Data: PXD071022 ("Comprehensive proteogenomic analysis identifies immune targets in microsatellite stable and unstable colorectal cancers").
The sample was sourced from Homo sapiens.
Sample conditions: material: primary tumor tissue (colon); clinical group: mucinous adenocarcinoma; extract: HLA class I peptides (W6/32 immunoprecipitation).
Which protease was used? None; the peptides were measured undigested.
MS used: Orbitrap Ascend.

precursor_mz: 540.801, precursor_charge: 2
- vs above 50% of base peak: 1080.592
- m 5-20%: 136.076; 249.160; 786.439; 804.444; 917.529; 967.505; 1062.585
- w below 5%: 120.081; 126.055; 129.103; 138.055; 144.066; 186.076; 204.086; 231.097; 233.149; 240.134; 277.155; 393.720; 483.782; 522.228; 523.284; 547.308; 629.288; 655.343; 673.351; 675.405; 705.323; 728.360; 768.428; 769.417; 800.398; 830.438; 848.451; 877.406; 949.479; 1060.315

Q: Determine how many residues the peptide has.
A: 9 amino acid residues.

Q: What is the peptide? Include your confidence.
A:
- YLEKGKETL 0.99

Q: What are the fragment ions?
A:
ion	m/z
y2	233.149
y5	547.308
y6	675.405
y7	804.444
y8	917.529
b2	277.155
b7	848.451
y7-H2O	786.439
y7-H2O^2	393.720
b7-H2O	830.438
a2	249.160
precursor	1080.592
Y immonium	136.076